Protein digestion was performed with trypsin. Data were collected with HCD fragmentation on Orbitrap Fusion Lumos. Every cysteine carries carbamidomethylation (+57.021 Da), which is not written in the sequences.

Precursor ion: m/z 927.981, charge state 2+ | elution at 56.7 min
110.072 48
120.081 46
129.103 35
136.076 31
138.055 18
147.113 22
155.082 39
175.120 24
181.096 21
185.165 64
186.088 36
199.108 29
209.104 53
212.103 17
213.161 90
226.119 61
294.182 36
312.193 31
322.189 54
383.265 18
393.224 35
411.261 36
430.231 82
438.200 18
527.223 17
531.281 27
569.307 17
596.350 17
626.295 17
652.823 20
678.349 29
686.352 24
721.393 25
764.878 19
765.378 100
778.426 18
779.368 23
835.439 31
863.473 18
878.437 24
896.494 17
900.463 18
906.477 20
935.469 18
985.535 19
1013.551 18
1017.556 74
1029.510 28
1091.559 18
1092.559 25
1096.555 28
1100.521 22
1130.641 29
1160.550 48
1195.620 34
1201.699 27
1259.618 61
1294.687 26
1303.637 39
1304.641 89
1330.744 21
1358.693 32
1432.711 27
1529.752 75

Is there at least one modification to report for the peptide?
Modified: yes (oxidation on M11).

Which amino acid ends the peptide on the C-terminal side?
Lysine [K].

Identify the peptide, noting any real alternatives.
1) GQPTLVVMELM[+15.9949]AHGDLK (confidence 0.98)

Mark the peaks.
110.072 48 Imm-H
120.081 46 n/a
129.103 35 y1-H2O
136.076 31 n/a
138.055 18 n/a
147.113 22 y1
155.082 39 n/a
175.120 24 n/a
181.096 21 n/a
185.165 64 n/a
186.088 36 b2
199.108 29 n/a
209.104 53 n/a
212.103 17 n/a
213.161 90 n/a
226.119 61 n/a
294.182 36 n/a
312.193 31 n/a
322.189 54 n/a
383.265 18 n/a
393.224 35 n/a
411.261 36 n/a
430.231 82 n/a
438.200 18 n/a
527.223 17 n/a
531.281 27 n/a
569.307 17 y5
596.350 17 b6
626.295 17 n/a
652.823 20 n/a
678.349 29 n/a
686.352 24 n/a
721.393 25 n/a
764.878 19 n/a
765.378 100 n/a
778.426 18 n/a
779.368 23 n/a
835.439 31 y15++
863.473 18 n/a
878.437 24 n/a
896.494 17 n/a
900.463 18 y8
906.477 20 n/a
935.469 18 n/a
985.535 19 n/a
1013.551 18 n/a
1017.556 74 n/a
1029.510 28 y9
1091.559 18 n/a
1092.559 25 n/a
1096.555 28 y10-CH4SO
1100.521 22 n/a
1130.641 29 n/a
1160.550 48 y10
1195.620 34 y11-CH4SO
1201.699 27 n/a
1259.618 61 y11
1294.687 26 y12-CH4SO
1303.637 39 n/a
1304.641 89 n/a
1330.744 21 n/a
1358.693 32 y12
1432.711 27 n/a
1529.752 75 n/a

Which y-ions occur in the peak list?
y1, y5, y8, y9, y10, y11, y12 and y15.

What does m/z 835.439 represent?
The annotation at m/z 835.439 is y15++, which stands for the last 15 residues (PTLVVMELMAHGDLK), charge 2+.